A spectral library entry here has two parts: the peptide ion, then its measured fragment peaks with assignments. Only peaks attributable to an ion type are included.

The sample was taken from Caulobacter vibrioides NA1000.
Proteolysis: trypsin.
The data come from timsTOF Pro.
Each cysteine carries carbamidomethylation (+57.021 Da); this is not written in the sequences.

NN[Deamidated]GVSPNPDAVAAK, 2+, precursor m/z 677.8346
1354.657|100 = p
882.466|49 = y9
969.499|43 = y10
671.371|16 = y7
369.141|9 = b4-NH3
456.172|8 = b5-NH3
473.199|7 = b5
386.167|6 = b4
1068.568|6 = y11
358.173|5 = a4
1240.616|5 = y13
668.822|5 = p-H2O^2+
1125.589|4 = y12
785.413|4 = y8
287.100|4 = b3
1066.481|3 = b11
289.188|3 = y3
684.293|3 = b7
459.293|3 = y5
388.256|3 = y4
967.408|2 = b10
455.188|2 = b5-H2O
368.158|2 = b4-H2O
270.074|2 = b3-NH3
594.287|2 = internal PNPDAV
359.158|1 = internal N[Deamidated]GVS
445.204|1 = a5
951.485|1 = y10-H2O
1222.602|1 = y13-H2O
896.376|1 = b9
1137.518|1 = b12
667.264|1 = b7-NH3
574.320|1 = y6
How sure: 0.99

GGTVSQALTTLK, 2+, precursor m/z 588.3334
861.504|100 = y8
646.411|31 = y6
774.471|26 = y7
462.289|20 = y4
1043.608|18 = y10-H2O
575.372|16 = y5
960.566|16 = y9
297.153|7 = b4-H2O
361.242|6 = y3
384.190|5 = b5-H2O
583.280|5 = b7-H2O
844.462|5 = y8-NH3
756.458|5 = y7-H2O
757.444|4 = y7-NH3
378.730|4 = y7-H2O^2+
942.551|4 = y9-H2O
216.097|4 = b3
287.132|3 = internal SQA
315.162|3 = b4
198.084|2 = b3-H2O
512.245|2 = b6-H2O
260.196|2 = y2
601.291|2 = b7
550.818|2 = y11-H2O^2+
287.170|2 = a4
402.194|1 = b5
316.184|1 = internal LTT
400.216|1 = internal SQAL
298.172|1 = internal LTT-H2O
696.356|1 = b8-H2O
How sure: 0.99